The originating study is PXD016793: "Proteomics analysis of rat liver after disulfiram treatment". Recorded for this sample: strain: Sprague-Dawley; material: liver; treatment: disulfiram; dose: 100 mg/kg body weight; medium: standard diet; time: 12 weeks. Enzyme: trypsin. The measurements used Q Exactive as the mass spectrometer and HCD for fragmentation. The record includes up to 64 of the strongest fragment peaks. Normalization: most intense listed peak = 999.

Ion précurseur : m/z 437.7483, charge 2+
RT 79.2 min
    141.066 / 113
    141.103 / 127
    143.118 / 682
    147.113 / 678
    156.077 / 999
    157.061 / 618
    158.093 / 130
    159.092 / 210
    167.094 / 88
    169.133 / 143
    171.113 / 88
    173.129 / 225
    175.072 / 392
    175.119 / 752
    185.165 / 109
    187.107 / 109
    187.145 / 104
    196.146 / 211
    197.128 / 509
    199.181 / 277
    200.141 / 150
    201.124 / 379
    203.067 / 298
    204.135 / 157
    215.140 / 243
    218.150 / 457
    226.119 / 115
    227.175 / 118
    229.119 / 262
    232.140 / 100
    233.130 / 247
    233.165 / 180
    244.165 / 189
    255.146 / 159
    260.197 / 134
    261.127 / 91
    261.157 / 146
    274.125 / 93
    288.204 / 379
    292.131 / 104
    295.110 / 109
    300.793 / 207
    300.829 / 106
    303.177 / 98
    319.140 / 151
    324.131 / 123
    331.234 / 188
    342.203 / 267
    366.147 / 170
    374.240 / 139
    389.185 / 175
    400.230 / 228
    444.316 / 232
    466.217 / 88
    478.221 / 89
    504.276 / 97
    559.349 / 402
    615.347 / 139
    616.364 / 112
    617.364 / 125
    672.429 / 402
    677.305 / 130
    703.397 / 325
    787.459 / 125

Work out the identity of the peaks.
y1 = 147.113, y2 = 218.150, y3 = 331.234, y4 = 444.316, y5 = 559.349, y6 = 672.429, y7 = 787.459, b2 = 203.067, y2-H2O = 200.141, y2-NH3 = 201.124, a2 = 175.072, internal-LDI = 342.203

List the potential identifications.
1. SDLDILAK	99%

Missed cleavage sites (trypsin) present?
Missed cleavages: none.

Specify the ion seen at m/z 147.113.
m/z 147.113 is identified as y1, representing the last residue (K), charge 1+.